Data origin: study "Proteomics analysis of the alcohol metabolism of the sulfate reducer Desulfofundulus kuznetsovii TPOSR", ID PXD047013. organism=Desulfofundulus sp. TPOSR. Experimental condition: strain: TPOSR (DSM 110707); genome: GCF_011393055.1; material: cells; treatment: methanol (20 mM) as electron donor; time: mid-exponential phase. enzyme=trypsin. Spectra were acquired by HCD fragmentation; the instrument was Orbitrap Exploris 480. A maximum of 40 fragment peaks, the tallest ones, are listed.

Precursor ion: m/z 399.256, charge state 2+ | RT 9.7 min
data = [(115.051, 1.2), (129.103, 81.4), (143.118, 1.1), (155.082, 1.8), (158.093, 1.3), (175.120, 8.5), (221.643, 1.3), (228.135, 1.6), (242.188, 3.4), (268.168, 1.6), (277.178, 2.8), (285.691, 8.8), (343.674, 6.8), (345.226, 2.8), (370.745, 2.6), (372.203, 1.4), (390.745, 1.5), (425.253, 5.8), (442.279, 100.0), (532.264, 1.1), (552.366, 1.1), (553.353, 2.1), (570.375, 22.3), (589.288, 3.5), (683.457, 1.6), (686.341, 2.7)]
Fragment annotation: y4 = 442.279; y5 = 570.375; y5(2+) = 285.691; y1 = 175.120; y4-NH3 = 425.253; int. IK = 242.188; y5-NH3(2+) = 277.178; y3 = 345.226; y7(2+) = 370.745; y5-NH3 = 553.353; int. PG = 155.082; y6 = 683.457; b3 = 228.135; int. PGL = 268.168; precursor-NH3(2+) = 390.745; y4(2+) = 221.643; y1-NH3 = 158.093; b2 = 115.051
Best match: GGIKPGLR [high, 99%]
Mods: none
Elemental formula: C35H64N12O9
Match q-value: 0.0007
Measured neutral mass: 796.497 Da
Termini: one end was not made by the enzyme
Order not shown by the fragments: G6-L7